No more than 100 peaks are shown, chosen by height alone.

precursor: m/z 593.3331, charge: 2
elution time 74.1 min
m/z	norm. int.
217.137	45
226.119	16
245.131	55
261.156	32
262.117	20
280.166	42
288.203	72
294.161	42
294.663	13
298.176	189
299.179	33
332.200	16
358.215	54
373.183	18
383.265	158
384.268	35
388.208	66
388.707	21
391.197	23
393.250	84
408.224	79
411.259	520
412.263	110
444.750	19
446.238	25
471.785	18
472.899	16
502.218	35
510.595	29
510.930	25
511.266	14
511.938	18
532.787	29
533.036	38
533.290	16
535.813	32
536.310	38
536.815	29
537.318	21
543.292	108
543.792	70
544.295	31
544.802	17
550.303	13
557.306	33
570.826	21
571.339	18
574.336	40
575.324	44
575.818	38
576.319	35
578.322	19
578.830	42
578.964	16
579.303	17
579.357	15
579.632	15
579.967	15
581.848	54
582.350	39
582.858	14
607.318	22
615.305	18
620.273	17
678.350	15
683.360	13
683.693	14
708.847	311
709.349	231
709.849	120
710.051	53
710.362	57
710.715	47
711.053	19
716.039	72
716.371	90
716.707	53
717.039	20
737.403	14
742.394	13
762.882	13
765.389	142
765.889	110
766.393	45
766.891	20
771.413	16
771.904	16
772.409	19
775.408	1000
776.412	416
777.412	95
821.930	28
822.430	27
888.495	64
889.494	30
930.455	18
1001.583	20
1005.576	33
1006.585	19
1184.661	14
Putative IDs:
* SPLLPAGEVFR (confidence 0.99)
Monoisotopic mass: 1184.6554 Da
Share of listed intensity explained: 48%
Bond coverage: 6 of 10
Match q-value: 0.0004
Annotation: 226.119 int. PAG | 280.166 b3-H2O | 298.176 b3 | 299.179 b3 13C | 383.265 a4 | 384.268 a4 13C | 388.208 y7++ | 388.707 y7++ 13C | 393.250 b4-H2O | 411.259 b4 | 412.263 b4 13C | 444.750 y8++ | 550.303 y4 | 579.357 b6 | 607.318 y5 | 678.350 y6 | 775.408 y7 | 776.412 y7 13C | 777.412 y7 13C2 | 888.495 y8 | 889.494 y8 13C | 1001.583 y9

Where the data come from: Sample details: organism: acid mine drainage microbial community; material: biofilm; time: time point 0; setting: laboratory bioreactor, 40 °C, aerobic. Digestion protease: trypsin. The measurements used LTQ Orbitrap Velos as the mass spectrometer and CID for fragmentation.